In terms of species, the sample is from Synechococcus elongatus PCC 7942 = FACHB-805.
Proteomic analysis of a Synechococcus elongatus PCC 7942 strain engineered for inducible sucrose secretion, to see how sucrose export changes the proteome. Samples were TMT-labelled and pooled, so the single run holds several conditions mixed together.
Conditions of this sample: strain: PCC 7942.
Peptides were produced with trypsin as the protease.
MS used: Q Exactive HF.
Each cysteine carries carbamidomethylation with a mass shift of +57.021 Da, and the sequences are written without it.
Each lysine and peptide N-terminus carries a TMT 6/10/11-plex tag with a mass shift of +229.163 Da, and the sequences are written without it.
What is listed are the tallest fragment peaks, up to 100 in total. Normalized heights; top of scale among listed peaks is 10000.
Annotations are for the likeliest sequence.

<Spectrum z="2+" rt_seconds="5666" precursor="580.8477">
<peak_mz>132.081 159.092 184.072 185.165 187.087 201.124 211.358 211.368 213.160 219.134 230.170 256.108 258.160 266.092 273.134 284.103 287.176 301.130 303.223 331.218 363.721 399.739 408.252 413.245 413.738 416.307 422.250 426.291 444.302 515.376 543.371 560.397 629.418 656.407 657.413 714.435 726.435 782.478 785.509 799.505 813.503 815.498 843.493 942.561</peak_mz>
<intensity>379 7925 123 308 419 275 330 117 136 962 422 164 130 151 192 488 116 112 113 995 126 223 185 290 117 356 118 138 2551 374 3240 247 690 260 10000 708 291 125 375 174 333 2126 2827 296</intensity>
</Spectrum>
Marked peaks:
219.134: y2 +LS
331.218: b1 +T
444.302: b2 +L
543.371: b3 +V
657.413: b4 +N
843.493: b5 +W
942.561: b6 +V
201.124: y2-H2O
426.291: b2-H2O
303.223: a1
416.307: a2
515.376: a3
629.418: a4
815.498: a5
185.165: internal LV-CO
213.160: internal LV
273.134: internal NW-CO
301.130: internal NW
159.092: Imm-W
230.170: intact tag
Peptide candidates:
* TLVNWVLS (confident)
PTMs: only the fixed ones
Intensity explained: 85%
Order not fixed by the main ion series: L7-S8